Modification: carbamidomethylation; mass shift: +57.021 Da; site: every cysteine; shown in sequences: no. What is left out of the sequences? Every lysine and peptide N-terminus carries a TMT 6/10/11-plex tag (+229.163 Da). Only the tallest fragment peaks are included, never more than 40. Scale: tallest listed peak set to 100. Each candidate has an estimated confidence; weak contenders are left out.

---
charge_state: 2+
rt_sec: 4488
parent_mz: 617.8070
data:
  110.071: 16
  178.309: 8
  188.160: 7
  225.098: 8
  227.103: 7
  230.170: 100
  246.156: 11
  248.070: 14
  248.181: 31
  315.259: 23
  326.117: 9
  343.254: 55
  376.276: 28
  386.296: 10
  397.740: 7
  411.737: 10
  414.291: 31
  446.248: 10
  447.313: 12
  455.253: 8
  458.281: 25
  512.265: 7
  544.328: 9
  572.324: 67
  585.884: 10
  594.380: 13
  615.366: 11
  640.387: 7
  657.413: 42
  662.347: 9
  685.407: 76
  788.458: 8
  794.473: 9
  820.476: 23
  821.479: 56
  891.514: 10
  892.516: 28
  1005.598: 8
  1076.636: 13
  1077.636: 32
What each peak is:
230.17 whole tag
685.41 b4+
572.32 b3+
343.25 b1+
657.41 a4+
458.28 b2+
315.26 a1+
110.07 Imm-H
411.74 b5++
446.25 b6-H2O++
326.12 y2+
544.33 a3+
455.25 b6++
Assignment: LDNLHSCF
Reliability: very strong
Molecular formula: C51[13C]4H84N13[15N]O16S
Calculated monoisotopic mass: 1233.6015 Da
Matched intensity: 52%
Cleavages seen: 6 of 7
Precursor neutral mass: 1233.599 Da
Peptide ends: one end was not made by the enzyme
Order not shown by the fragments: C7-F8

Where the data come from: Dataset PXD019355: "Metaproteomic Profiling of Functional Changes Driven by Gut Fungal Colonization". The sample material stems from Mus musculus. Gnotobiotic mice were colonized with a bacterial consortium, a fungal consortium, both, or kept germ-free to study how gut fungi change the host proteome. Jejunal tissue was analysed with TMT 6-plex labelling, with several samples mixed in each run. Experimental condition: material: jejunal tissue. Cleaved with trypsin. Instrument: Orbitrap Fusion Lumos, HCD.